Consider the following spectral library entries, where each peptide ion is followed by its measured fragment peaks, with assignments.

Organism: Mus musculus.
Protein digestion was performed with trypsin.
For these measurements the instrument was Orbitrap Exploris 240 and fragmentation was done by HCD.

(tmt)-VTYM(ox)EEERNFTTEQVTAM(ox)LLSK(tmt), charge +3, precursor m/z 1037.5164
120.0791	10	immonium F
136.0737	9	immonium Y
173.1473	5	?
175.1536	5	?
176.1570	5	?
186.1501	4	?
188.1568	5	?
201.1205	4	?
230.1665	100	cleaved tag
248.1766	9	?
301.2386	34	a1
329.2335	39	b1
376.2701	43	y1
386.2545	4	?
430.2798	27	b2
463.3006	62	y2
517.3099	7	?
565.3457	54	a3
575.3292	5	b3-18
576.3828	45	y3
593.3411	22	b3
610.3019	7	?
618.8166	5	?
653.3250	7	?
676.3751	9	b4-64
689.4639	26	y4
726.8572	5	?
772.5015	29	y5-64
805.4171	9	b5-64
817.5204	9	?
836.4973	5	y5
843.5366	28	y6-64
892.4247	7	?
906.4163	19	?
914.9318	5	?
934.4574	17	b6-64
938.4208	8	b13(2+)
944.5823	36	y7-64
953.1385	7	?
956.4526	17	?
960.5209	9	?
966.1641	6	?
970.4479	29	?
971.4861	5	?
971.8248	13	?
980.1768	5	?
989.1800	14	?
993.1558	5	?
994.8490	67	?
998.4528	5	b6
998.9789	4	?
1001.8419	4	?
1002.4527	9	b14(2+)
1005.9818	12	?
1008.5786	5	y7
1010.5155	7	?
1011.5081	13	?
1016.1831	15	prec-64(3+)
1019.9781	18	?
1025.0481	11	?
1035.4977	4	?
1043.6489	10	y8-64
1048.4919	10	?
1052.0577	4	?
1061.5056	6	?
1063.4965	13	b7-64
1070.5055	13	?
1089.5627	6	?
1097.0182	10	?
1103.0109	7	?
1106.0276	10	?
1116.5691	8	?
1138.5280	7	?
1145.0822	5	?
1147.5410	16	?
1149.0693	7	?
1154.0872	5	?
1171.7014	10	y9-64
1177.5781	4	y18-17(2+)
1179.5444	6	?
1195.5913	4	?
1196.1056	8	?
1202.5717	4	?
1204.0850	7	?
1255.6171	4	?
1260.6246	4	?
1264.6270	5	?
1277.1384	4	?
1277.6371	11	?
1293.1227	6	?
1300.7515	5	y10-64
1327.6576	19	?
1377.6896	8	?
1391.7074	5	?
1401.7969	6	y11-64
1404.7042	5	?
1412.7108	9	?
1413.2119	31	?
1437.7001	4	?
1445.2156	6	?
Conf.: 99%

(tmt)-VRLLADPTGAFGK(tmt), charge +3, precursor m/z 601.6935
120.0791	14	immonium F
171.1103	3	int. PT-28
176.1573	1	?
181.0944	1	int. PT-18
188.1566	1	?
191.1151	1	?
199.1046	2	int. PT
230.1665	14	cleaved tag
238.1150	2	int. PTG-18
243.1698	5	b2(2+)
256.1251	2	int. PTG
275.1669	2	?
285.7138	2	?
290.6822	1	y3(2+)
299.1669	1	?
299.7108	2	b3(2+)
327.1609	2	int. PTGA
329.2334	1	b1
342.2552	3	?
347.7382	1	b4-17(2+)
356.2524	3	b4(2+)
376.2701	7	y1
377.7731	7	?
391.7701	5	b5(2+)
400.2836	5	?
412.7903	1	?
413.2910	21	?
422.2335	1	?
432.2868	1	?
433.2905	29	y2
440.2776	3	b6-18(2+)
443.3109	2	?
448.7812	3	?
449.2824	100	b6(2+)
453.8192	1	?
468.3060	6	b2-17
485.3323	1	b2
497.8082	4	b7(2+)
526.3162	2	?
534.3339	3	?
539.3263	2	b8-18(2+)
548.3313	3	b8(2+)
553.3943	2	?
554.8275	1	?
562.8435	1	?
567.8364	2	b9-18(2+)
569.3314	1	?
576.8416	9	b9(2+)
580.3563	24	y3
581.3884	14	b3-17
598.3619	3	?
612.3595	4	b10(2+)
651.3925	9	y4
667.4489	1	?
668.3984	1	?
668.4514	1	?
683.5014	2	a4
694.4694	10	b4-17
708.4121	23	y5
711.4951	2	b4
739.4335	7	?
740.4334	10	?
743.4410	3	?
748.3854	2	?
749.3857	2	?
754.5364	3	a5
765.5051	5	b5-17
782.5317	4	b5
799.5577	2	?
800.5417	2	?
809.4578	10	y6
819.4424	2	?
822.9715	3	?
823.4717	6	?
825.5730	4	?
862.4838	1	?
879.5430	1	b6-18
880.5305	16	b6-17
888.4986	2	y7-18
897.5566	28	b6
906.5092	30	y7
1152.6733	2	b9
1195.7151	4	a10
1223.7131	2	b10
1342.7805	1	?
Conf.: 99%